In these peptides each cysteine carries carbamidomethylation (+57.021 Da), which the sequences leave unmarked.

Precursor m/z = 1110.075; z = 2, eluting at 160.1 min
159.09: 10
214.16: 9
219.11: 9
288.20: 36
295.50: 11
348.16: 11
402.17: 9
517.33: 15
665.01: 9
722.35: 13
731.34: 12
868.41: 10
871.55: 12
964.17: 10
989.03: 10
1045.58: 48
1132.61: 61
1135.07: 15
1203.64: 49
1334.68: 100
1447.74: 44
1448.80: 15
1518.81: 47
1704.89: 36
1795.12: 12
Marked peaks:
288.20,y2 +LR
722.35,y6
1045.58,y9 +PLI
1132.61,y10 +S
1203.64,y11 +A
1334.68,y12 +M
1447.74,y13 +I
1518.81,y14 +A
1704.89,y15 +W
402.17,b4
159.09,immonium W
Rank 1: AQMALWAIMASPLIMSTDLR
Assignment confidence: 99%
Alternatives: none close
Formula: C98H163N25O27S3 | Calculated mass: 2218.1312 Da | Explained intensity: 74% | Bonds covered: 10 of 19 | Source protein: Alpha-galactosidase (NEMVEDRAFT_v1g170108, A7SFR2) | Residues: 272-291 | Taxon: Nematostella vectensis

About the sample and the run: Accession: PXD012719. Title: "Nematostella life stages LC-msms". Source species: Nematostella vectensis. The digestion used trypsin. Recorded with HCD fragmentation (instrument: Q Exactive).